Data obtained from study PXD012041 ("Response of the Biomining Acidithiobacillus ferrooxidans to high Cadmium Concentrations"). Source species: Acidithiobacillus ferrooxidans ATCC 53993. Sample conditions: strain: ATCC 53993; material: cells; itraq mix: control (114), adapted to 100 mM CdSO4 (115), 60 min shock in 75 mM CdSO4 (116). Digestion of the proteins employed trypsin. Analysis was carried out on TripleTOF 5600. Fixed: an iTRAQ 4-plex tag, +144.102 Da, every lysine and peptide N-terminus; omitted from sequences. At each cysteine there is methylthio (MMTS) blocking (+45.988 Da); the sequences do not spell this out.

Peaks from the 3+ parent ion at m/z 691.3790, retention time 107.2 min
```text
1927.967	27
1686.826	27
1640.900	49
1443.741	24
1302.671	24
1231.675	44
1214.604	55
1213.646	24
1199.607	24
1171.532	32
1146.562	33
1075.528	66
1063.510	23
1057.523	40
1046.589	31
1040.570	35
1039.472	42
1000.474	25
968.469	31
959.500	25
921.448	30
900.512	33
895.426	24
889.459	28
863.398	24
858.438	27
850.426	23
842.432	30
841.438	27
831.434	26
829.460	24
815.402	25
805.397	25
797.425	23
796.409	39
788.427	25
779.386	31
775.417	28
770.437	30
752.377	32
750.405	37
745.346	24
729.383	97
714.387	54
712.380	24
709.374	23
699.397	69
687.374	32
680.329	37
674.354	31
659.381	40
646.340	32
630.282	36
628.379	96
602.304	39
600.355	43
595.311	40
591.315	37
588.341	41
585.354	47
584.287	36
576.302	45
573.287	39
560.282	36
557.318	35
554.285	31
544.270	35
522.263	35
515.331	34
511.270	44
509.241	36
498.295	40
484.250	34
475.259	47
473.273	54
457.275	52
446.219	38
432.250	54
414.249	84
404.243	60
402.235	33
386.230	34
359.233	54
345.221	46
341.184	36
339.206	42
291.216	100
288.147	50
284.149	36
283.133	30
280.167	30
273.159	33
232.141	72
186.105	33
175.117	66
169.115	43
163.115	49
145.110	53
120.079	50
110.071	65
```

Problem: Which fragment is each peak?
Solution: 120.079 Imm-F, 145.110 whole tag, 175.117 y(1), 232.141 b(1), 345.221 b(2), 414.249 b(3)-H2O, 432.250 b(3), 475.259 y(8) 2+, 515.331 y(4), 628.379 b(5), 687.374 y(13) 2+, 714.387 y(6)-NH3, 770.437 b(7), 1213.646 y(11)-H2O, 1214.604 y(11)-NH3, 1231.675 y(11), 1302.671 y(12), 1640.900 y(16)

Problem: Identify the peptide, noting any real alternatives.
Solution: SLSPVAAAPANAFTDAIRR
Certainty: 0.99

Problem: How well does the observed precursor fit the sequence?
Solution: Referenced to the computed m/z of 691.3838, the error is -7.0 ppm.